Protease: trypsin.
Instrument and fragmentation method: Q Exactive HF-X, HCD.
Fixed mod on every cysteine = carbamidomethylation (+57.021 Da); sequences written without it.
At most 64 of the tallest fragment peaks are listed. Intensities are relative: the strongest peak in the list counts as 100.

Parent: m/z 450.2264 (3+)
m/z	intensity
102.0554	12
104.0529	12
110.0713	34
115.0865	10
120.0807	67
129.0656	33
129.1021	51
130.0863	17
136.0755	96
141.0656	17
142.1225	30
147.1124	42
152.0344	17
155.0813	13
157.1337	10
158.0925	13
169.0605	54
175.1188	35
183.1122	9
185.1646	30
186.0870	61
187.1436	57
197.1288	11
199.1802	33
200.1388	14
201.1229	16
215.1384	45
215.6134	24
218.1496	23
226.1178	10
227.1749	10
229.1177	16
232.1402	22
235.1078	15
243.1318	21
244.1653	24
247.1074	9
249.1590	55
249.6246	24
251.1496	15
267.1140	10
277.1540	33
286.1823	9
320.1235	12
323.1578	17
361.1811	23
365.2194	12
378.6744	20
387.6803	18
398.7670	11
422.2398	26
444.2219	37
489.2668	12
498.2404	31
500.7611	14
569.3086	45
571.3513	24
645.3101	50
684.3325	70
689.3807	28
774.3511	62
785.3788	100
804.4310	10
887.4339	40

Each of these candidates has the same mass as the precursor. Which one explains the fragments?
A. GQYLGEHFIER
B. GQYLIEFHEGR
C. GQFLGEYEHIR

B. Number of matched b and y ions: 5 for A, 13 for B and 2 for C.

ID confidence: near certain
Peaks accounted for: 136.08: imm(Y); 120.08: imm(F); 774.35: y6+; 186.09: b2+; 169.06: b2-NH3+; 645.31: y5+; 887.43: y7+; 444.22: y7++; 175.12: y1+; 110.07: imm(H); 498.24: y4+; 249.62: y4++; 361.18: y3+; 232.14: y2+; 378.67: y6-H2O++; 387.68: y6++; 323.16: y5++; 500.76: y8++; 158.09: a2+; 102.06: imm(E)